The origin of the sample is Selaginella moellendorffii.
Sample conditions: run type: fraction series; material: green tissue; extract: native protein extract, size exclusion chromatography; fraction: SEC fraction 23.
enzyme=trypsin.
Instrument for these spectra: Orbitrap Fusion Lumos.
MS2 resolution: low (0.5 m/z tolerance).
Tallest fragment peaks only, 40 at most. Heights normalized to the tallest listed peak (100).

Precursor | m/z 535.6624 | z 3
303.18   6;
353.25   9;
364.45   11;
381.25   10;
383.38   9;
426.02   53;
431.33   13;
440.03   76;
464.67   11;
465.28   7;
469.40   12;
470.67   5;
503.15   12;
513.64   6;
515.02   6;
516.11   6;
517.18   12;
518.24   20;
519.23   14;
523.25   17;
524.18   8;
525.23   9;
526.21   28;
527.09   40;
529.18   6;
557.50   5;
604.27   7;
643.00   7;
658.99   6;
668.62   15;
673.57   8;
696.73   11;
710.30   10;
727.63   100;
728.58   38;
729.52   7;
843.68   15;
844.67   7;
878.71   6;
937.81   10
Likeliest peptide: KLLNAQPIPLQLEK - 90%
PTMs: none; Calculated monoisotopic mass: 1603.9661 Da; Error: -0.5 ppm; Share of listed intensity explained: 43%; Bond coverage: 3 of 13; Precursor neutral mass: 1603.965 Da; Residues whose order the peaks leave open: K1-Q6, P9-K14
Peak identities:
364.45  y6^2+
383.38  b7^2+
440.03  b8^2+
469.40  b4 or y8^2+
668.62  b6
673.57  y12-18^2+
727.63  y6
728.58  y6 isotope
878.71  b8
937.81  y8